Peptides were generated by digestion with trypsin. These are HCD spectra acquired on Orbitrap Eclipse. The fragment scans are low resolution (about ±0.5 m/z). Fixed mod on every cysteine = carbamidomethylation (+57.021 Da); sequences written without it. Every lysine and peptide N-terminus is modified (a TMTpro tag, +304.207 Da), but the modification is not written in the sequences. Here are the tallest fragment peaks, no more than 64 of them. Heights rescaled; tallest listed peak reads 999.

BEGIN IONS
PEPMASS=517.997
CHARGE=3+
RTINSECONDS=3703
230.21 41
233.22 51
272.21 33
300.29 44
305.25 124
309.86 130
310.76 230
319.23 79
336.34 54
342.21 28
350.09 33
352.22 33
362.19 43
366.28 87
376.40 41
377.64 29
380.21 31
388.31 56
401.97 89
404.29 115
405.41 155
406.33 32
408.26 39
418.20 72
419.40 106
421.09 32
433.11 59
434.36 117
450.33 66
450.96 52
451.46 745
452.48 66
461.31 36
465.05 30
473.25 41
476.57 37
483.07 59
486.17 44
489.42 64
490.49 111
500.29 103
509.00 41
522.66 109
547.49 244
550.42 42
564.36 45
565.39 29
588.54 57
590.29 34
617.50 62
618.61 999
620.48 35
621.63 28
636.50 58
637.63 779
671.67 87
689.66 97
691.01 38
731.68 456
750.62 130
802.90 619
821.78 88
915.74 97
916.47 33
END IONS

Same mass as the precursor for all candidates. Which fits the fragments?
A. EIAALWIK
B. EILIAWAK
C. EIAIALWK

EIAIALWK (C).

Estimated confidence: very strong
Fragment annotation: b3(2+) (309.86) | b4(2+) (366.28) | b5(2+) (401.97) | b1 (434.36) | y1 (451.46) | y1+i (452.48) | b2 (547.49) | b3 (618.61) | y2 (637.63) | b4 (731.68) | y3 (750.62) | b5 (802.90) | y4 (821.78) | b6 (915.74)